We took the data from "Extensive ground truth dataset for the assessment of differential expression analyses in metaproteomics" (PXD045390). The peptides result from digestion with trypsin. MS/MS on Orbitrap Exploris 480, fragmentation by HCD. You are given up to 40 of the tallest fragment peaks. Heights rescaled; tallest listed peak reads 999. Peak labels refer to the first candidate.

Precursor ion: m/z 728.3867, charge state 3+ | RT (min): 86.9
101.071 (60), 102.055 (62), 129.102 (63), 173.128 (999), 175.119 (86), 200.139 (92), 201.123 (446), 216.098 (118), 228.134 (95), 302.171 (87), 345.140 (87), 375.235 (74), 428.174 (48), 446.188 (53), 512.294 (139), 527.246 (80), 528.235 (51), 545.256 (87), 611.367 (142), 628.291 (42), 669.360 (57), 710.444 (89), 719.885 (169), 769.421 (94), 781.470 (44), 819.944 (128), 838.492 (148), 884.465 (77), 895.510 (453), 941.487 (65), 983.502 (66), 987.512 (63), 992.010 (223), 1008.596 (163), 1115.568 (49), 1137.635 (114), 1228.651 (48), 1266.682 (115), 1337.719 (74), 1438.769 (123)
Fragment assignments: 102.055 [imm. E], 173.128 [a2], 175.119 [y1], 201.123 [b2], 216.098 [int. TN], 228.134 [int. LGG], 302.171 [b3], 345.140 [int. TNE], 375.235 [y3], 446.188 [int. TNET], 512.294 [y4], 527.246 [b5-H2O], 528.235 [b5-NH3], 545.256 [b5], 611.367 [y5], 628.291 [b6-H2O], 669.360 [y13++], 719.885 [y14++], 769.421 [y15++], 781.470 [y7], 819.944 [y16++], 838.492 [y8], 884.465 [y17++], 895.510 [y9], 941.487 [y18++], 983.502 [y19-NH3++], 992.010 [y19++], 1008.596 [y10], 1137.635 [y11], 1266.682 [y12], 1337.719 [y13], 1438.769 [y14]
First choice: TVTNETVTAEELGGAVVHTVR, probability 0.90
Modified residues: none; Monoisotopic mass: 2182.1230 Da; Mass error: +7.0 ppm; Explained intensity: 90%; Neutral mass: 2182.138 Da